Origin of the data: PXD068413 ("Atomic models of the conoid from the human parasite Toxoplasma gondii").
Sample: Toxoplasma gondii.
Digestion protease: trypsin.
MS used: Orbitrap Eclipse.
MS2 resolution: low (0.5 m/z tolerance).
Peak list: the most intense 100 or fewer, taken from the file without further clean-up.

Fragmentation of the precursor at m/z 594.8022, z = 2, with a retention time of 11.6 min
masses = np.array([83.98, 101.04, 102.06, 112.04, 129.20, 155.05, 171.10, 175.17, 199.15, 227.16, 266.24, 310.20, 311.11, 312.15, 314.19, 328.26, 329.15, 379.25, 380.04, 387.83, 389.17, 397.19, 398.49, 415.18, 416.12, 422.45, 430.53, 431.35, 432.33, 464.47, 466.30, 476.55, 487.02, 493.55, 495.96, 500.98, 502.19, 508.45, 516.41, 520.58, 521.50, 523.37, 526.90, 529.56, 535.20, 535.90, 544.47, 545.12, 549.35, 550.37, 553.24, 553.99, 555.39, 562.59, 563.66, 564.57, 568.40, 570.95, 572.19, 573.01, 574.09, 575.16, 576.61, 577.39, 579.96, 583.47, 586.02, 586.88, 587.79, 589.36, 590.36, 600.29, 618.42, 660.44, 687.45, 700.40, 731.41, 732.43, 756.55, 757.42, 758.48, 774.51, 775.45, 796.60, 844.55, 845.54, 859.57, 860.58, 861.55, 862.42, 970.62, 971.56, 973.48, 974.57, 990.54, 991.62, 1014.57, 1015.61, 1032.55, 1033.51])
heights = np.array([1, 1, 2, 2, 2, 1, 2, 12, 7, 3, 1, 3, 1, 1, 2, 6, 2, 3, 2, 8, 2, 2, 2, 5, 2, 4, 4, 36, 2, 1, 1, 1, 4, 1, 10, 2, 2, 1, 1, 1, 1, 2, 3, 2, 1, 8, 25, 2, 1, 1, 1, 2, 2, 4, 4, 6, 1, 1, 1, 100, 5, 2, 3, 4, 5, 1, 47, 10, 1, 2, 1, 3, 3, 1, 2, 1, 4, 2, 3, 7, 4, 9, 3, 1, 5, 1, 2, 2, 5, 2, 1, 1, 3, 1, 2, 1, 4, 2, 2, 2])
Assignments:
586.02  precursor-H2O^2+
431.35  y8^2+
544.47  y10^2+
175.17  y1
495.96  y9^2+
774.51  y7
387.83  y7^2+
199.15  b2
328.26  b3
415.18  b4
861.55  y8
844.55  y8-NH3
1014.57  b10
310.20  b3-H2O
973.48  y9-NH3
775.45  y7 M+1
756.55  y7-H2O
314.19  y2-NH3
171.10  a2
1015.61  b10 M+1
416.12  b4 M+1
862.42  y8 M+1
845.54  y8-NH3 M+1
974.57  y9-NH3 M+1
Sequence: TPESPSASTRR (99%)
PTMs: none | Calculated monoisotopic mass: 1187.5895 Da | Precursor error: +0.3 ppm | Share of listed intensity explained: 43% | Bond coverage: 5 of 10 | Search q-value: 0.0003 | Organism: Toxoplasma gondii